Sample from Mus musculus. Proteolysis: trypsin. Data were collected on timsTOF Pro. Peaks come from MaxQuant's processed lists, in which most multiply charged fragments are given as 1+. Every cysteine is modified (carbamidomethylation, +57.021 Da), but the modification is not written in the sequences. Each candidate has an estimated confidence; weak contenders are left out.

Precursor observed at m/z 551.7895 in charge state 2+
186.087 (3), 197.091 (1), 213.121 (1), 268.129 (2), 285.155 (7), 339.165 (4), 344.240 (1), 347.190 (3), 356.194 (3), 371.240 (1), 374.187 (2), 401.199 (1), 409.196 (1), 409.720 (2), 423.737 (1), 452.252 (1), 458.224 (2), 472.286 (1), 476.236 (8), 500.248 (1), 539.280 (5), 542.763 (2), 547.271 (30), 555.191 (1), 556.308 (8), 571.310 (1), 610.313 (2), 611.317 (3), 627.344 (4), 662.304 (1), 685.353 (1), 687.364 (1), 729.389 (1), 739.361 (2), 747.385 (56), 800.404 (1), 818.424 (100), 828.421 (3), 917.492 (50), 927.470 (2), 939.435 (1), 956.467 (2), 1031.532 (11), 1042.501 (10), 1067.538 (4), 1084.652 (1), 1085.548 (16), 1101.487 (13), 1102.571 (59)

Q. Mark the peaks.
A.
- 818.424: y7
- 1102.571: precursor
- 747.385: y6
- 917.492: y8
- 547.271: y5
- 1031.532: y9
- 556.308: b5
- 476.236: y4
- 285.155: b3
- 539.280: b5-NH3
- 339.165: b4-NH3
- 627.344: b6
- 356.194: b4
- 347.190: y3
- 186.087: b2
- 956.467: b9
- 268.129: b3-NH3
- 610.313: b6-NH3
- 458.224: y4-H2O
- 739.361: b7-NH3
- 409.720: y7++
- 401.199: y7-NH3++
- 939.435: b9-NH3

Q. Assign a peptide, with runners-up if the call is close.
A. ANVAK[Lactyl]AEAEK (prob. 0.90)